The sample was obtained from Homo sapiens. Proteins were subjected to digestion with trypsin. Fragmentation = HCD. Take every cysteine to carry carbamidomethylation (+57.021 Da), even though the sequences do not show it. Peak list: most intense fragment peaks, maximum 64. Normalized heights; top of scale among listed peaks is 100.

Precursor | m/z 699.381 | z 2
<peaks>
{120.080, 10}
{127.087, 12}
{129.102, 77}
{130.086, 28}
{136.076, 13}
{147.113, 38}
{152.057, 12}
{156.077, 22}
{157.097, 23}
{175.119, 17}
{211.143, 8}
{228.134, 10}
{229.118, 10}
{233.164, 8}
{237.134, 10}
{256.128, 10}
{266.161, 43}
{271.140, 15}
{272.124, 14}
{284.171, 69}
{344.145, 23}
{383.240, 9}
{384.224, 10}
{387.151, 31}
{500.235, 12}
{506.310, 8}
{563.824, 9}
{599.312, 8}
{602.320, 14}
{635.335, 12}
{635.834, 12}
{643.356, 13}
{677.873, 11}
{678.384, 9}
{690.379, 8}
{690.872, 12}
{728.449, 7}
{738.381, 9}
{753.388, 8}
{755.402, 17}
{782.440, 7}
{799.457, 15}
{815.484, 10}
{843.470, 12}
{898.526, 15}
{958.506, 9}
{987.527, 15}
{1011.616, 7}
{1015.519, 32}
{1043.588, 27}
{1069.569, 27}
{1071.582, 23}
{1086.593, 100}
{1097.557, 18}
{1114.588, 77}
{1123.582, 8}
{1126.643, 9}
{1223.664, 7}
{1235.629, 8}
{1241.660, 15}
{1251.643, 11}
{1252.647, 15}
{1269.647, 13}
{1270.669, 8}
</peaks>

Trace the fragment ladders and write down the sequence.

Precursor m/z 699.381, charge 2+, neutral mass 1396.747 Da.

y ions in order from the C-terminus, measured from water plus a proton (19.018):
y1 147.113: +128.095 = K
y2 284.171: +137.058 = H
y3 383.240: +99.069 = V
y5 643.356: +260.116 = a mass that would fit L/I + M(+15.99), or P + Y
y6 799.457: +156.101 = R
y7 898.526: +99.069 = V
y8 1011.616: +113.090 = L/I
y9 1126.643: +115.027 = D
y10 1241.660: +115.017 = D
What remains between the final y ion and the whole peptide (MH+)? 156.09 = a mass that would fit R, or G + V

The b series goes from the N-terminus, and its starting value is a proton (1.007):
b? 157.097: +156.090 = a mass that would fit R, or G + V
b? 272.124: +115.027 = D
b? 387.151: +115.027 = D
b? 500.235: +113.084 = L/I
b? 755.402: +255.167 = a mass that would fit R + V
b? 1015.519: +260.117 = a mass that would fit L/I + M(+15.99), or P + Y
b? 1114.588: +99.069 = V
b? 1251.643: +137.055 = H
Subtracting water and the last b ion from MH+: 128.10 = K

The steps fix [156.090 Da]DDLVR[260.117 Da]VHK, where a mass stands for residues that they leave open. Mass does not tell L from I, so L stands for either.

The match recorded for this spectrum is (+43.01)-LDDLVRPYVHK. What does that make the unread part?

(+43.01)-L weighs 156.090, for the gap of 156.090.
PY weighs 260.116, for the gap of 260.117.
The peptide's calculated mass is 1396.746 Da.

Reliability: confident, 99%
What each peak is: a1 129.102, y1-NH3 130.086, imm(Y) 136.076, y1 147.113, b1 157.097, internal-DL 229.118, internal-VH 237.134, y2-H2O 266.161, b2 272.124, y2 284.171, internal-DDL 344.145, y3 383.240, b3 387.151, b4 500.235, y8++ 506.310, y9++ 563.824, y5 643.356, precursor-H2O++ 690.379, precursor-NH3++ 690.872, b6-NH3 738.381, b6 755.402, y6 799.457, y7 898.526, a8 987.527, y8 1011.616, b8 1015.519, a9 1086.593, b9-NH3 1097.557, b9 1114.588, y9 1126.643, y10 1241.660, b10 1251.643, b10 isotope 1252.647